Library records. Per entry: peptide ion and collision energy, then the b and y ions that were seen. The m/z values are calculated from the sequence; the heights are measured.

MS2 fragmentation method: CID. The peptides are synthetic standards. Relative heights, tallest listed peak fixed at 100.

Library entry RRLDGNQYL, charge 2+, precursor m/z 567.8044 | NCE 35
(271.164, 37) b4^2
(295.165, 10) y2
(313.210, 12) b2
(356.696, 7) b6^2
(420.725, 32) b7^2
(423.224, 5) y3
(426.294, 3) b3
(489.754, 1) y8^2
(502.257, 49) b8^2
(537.267, 2) y4
(541.320, 100) b4
(594.288, 5) y5
(598.342, 2) b5
(709.315, 1) y6
(712.385, 3) b6
(822.399, 2) y7
(840.443, 1) b7
(978.500, 2) y8
(1003.507, 1) b8

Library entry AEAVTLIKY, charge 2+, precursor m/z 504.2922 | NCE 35
(182.081, 44) y1
(201.087, 24) b2
(272.124, 17) b3
(310.176, 52) y2
(319.200, 1) y5^2
(368.734, 1) y6^2
(371.193, 23) b4
(413.755, 43) b8^2
(423.260, 16) y3
(468.774, 1) y8^2
(472.240, 8) b5
(536.344, 11) y4
(585.324, 22) b6
(637.392, 45) y5
(698.408, 100) b7
(736.460, 15) y6
(807.497, 48) y7
(826.503, 76) b8
(936.540, 1) y8

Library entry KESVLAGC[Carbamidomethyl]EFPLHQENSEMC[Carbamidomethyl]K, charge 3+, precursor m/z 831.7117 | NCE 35
(258.145, 5) b2
(279.168, 3) b5^2
(284.117, 3) y4^2
(307.143, 10) y2
(327.633, 4) y5^2
(343.198, 7) b7^2
(345.177, 4) b3
(423.213, 1) b8^2
(438.184, 16) y3
(444.245, 5) b4
(449.176, 1) y7^2
(513.205, 7) y8^2
(557.329, 17) b5
(561.268, 3) b10^2
(567.227, 9) y4
(581.734, 33) y9^2
(609.795, 9) b11^2
(628.366, 28) b6
(638.276, 9) y10^2
(654.259, 11) y5
(666.337, 14) b12^2
(685.388, 21) b7
(686.803, 56) y11^2
(734.866, 20) b13^2
(760.337, 72) y12^2
(768.302, 49) y6
(798.896, 21) b14^2
(824.858, 7) y13^2
(845.419, 8) b8
(863.417, 80) b15^2
(897.344, 24) y7
(904.874, 10) y14^2
(920.438, 10) b16^2
(933.384, 98) y15^2
(968.903, 95) y16^2
(974.461, 31) b9
(1025.403, 100) y8
(1025.445, 100) y17^2
(1074.979, 12) y18^2
(1093.996, 22) b19^2
(1121.530, 22) b10
(1162.462, 32) y9
(1174.011, 34) b20^2
(1183.016, 98) y20^2
(1218.582, 4) b11
(1275.546, 4) y10
(1331.666, 11) b12
(1372.598, 25) y11
(1468.725, 5) b13
(1519.667, 4) y12
(1648.709, 1) y13
(1725.827, 1) b15
(1865.761, 1) y15

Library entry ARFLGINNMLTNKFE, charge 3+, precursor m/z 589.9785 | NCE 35
(188.111, 1) b3^2
(212.116, 1) y3^2
(228.146, 1) b2
(269.137, 1) y4^2
(273.163, 1) b5^2
(295.129, 7) y2
(319.661, 1) y5^2
(329.705, 1) b6^2
(375.214, 2) b3
(376.203, 5) y6^2
(423.224, 4) y3
(441.723, 2) y7^2
(443.748, 8) b8^2
(488.298, 8) b4
(498.745, 3) y8^2
(509.269, 38) b9^2
(537.267, 14) y4
(545.319, 6) b5
(555.766, 4) y9^2
(565.811, 34) b10^2
(612.308, 1) y10^2
(616.334, 9) b11^2
(638.314, 32) y5
(658.404, 5) b6
(673.356, 5) b12^2
(697.361, 2) y12^2
(737.403, 51) b13^2
(751.398, 27) y6
(770.895, 4) y13^2
(772.446, 4) b7
(810.938, 100) b14^2
(848.946, 1) y14^2
(882.439, 2) y7
(886.489, 4) b8
(996.482, 1) y8
(1017.530, 5) b9
(1110.525, 1) y9
(1130.614, 1) b10
(1231.662, 1) b11
(1345.704, 1) b12

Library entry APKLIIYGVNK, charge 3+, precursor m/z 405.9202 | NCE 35
(131.081, 1) y2^2
(147.113, 1) y1
(149.100, 1) b3^2
(169.097, 1) b2
(180.616, 1) y3^2
(209.126, 2) y4^2
(261.156, 4) y2
(262.184, 4) b5^2
(290.658, 63) y5^2
(297.192, 1) b3
(318.726, 58) b6^2
(347.200, 17) y6^2
(360.224, 10) y3
(400.257, 2) b7^2
(410.276, 1) b4
(417.246, 68) y4
(428.768, 6) b8^2
(460.284, 1) y8^2
(478.302, 2) b9^2
(523.360, 53) b5
(524.332, 21) y9^2
(535.324, 3) b10^2
(580.309, 100) y5
(636.444, 48) b6
(693.393, 7) y6
(799.508, 1) b7
(806.477, 1) y7
(856.529, 1) b8
(919.561, 1) y8
(955.598, 1) b9

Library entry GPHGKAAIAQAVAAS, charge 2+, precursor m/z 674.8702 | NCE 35
(248.124, 1) y3
(292.140, 1) b3
(310.169, 1) b7^2
(347.193, 1) y4
(349.162, 1) b4
(366.711, 1) b8^2
(402.230, 1) b9^2
(418.230, 1) y5
(466.259, 2) b10^2
(477.257, 1) b5
(500.793, 1) y11^2
(501.778, 14) b11^2
(529.304, 1) y12^2
(546.288, 2) y6
(548.294, 2) b6
(551.312, 27) b12^2
(586.830, 54) b13^2
(597.833, 34) y13^2
(617.325, 5) y7
(619.331, 5) b7
(622.349, 100) b14^2
(646.359, 1) y14^2
(730.409, 1) y8
(732.415, 15) b8
(801.446, 1) y9
(803.452, 10) b9
(872.484, 1) y10
(931.511, 6) b10
(1000.579, 1) y11
(1002.548, 5) b11
(1057.600, 2) y12
(1101.616, 3) b12
(1172.653, 1) b13
(1194.659, 1) y13
(1243.691, 1) b14

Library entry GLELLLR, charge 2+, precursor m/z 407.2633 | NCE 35
(171.113, 32) b2
(175.119, 54) y1
(288.203, 93) y2
(300.155, 28) b3
(322.211, 40) y5^2
(401.287, 100) y3
(413.239, 19) b4
(514.371, 45) y4
(526.324, 70) b5
(639.408, 34) b6
(643.414, 68) y5